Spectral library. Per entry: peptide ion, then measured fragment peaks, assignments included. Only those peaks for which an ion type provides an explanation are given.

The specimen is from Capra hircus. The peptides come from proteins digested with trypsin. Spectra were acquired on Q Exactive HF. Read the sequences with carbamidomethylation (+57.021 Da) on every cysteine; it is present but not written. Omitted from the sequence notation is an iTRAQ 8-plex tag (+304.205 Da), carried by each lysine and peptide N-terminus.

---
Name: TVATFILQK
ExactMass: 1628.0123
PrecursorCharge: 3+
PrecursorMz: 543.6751
data:
  101.071: 13  # Imm-Q
  305.209: 20  # whole tag
  406.257: 45  # b1+
  451.315: 78  # y1+
  487.315: 12  # b2-H2O+
  505.324: 50  # b2+
  561.358: 20  # y2-H2O+
  562.347: 48  # y2-NH3+
  576.361: 60  # b3+
  579.375: 23  # y2+
  659.399: 100  # b4-H2O+
  677.410: 63  # b4+
  692.455: 30  # y3+
  806.468: 31  # b5-H2O+
  824.477: 46  # b5+
  937.565: 11  # b6+
Match probability: 99%

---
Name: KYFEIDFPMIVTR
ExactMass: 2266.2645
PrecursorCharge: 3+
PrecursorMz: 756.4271
data:
  158.093: 14  # y1-NH3+
  175.119: 48  # y1+
  201.106: 16  # internal PM-CO
  229.101: 31  # internal PM
  276.165: 14  # y2+
  305.209: 20  # whole tag
  342.183: 19  # internal PMI
  369.257: 73  # b1++
  450.787: 24  # b2++
  488.315: 17  # y4+
  524.323: 16  # b3++
  588.843: 36  # b4++
  619.358: 16  # y5+
  702.895: 54  # b6++
  716.414: 54  # y6+
  863.486: 100  # y7+
  978.504: 19  # y8+
  1091.584: 17  # y9+
  1220.643: 15  # y10+
  1530.760: 25  # y12+
Match probability: 99%

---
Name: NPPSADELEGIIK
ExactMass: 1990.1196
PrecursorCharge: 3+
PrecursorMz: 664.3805
data:
  102.055: 18  # Imm-E
  187.071: 5  # internal AD
  243.134: 5  # internal EL
  245.078: 7  # internal DE
  282.145: 4  # internal PPS
  300.155: 4  # internal LEG
  391.259: 7  # a1+
  419.252: 100  # b1+
  451.314: 52  # y1+
  468.209: 22  # internal PPSAD
  516.307: 9  # b2+
  564.399: 36  # y2+
  734.504: 8  # y4+
  738.403: 4  # y11++
  771.428: 3  # b5+
  863.552: 5  # y5+
  886.451: 15  # b6+
  1015.492: 27  # b7+
Match probability: 99%

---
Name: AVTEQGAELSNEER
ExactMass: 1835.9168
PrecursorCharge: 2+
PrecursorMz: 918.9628
data:
  158.093: 11  # y1-NH3+
  175.119: 45  # y1+
  304.162: 21  # y2+
  348.250: 9  # a1+
  376.246: 100  # b1+
  447.321: 7  # a2+
  475.314: 31  # b2+
  634.273: 7  # y5+
  705.409: 9  # b4+
  747.366: 18  # y6+
  1004.466: 13  # y9+
  1005.464: 16  # y9+ 13C
  1132.535: 11  # y10+
  1244.547: 7  # y11-NH3+
  1461.691: 7  # y13+
Match probability: 99%